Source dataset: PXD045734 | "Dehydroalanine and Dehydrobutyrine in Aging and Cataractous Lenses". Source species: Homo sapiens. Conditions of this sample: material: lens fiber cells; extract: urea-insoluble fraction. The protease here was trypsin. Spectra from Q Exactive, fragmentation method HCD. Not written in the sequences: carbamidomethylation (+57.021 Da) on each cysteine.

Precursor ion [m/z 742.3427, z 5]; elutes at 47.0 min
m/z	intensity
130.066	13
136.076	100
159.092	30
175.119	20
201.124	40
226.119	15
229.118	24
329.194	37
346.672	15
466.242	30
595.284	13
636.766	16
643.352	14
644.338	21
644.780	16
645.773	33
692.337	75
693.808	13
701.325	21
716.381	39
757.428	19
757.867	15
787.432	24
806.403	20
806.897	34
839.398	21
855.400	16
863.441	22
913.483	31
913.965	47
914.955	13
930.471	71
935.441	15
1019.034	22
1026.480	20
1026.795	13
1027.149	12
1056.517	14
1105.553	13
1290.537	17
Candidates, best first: {"VEGGTWAVYERPNFAGYMYILPQGEYPEYQR + an aluminium ion in place of three protons (+23.958 Da) (site open)": "40%"}
Fragment annotation:
136.08: immonium Y
159.09: immonium W
175.12: y1
201.12: a2
226.12: PQ internal
229.12: b2
346.67: y5^2+
466.24: y3
595.28: y4
636.77: y10-H2O^2+
645.77: y10^2+
692.34: y5
701.33: b7
839.40: b15^2+
855.40: y6
1290.54: y10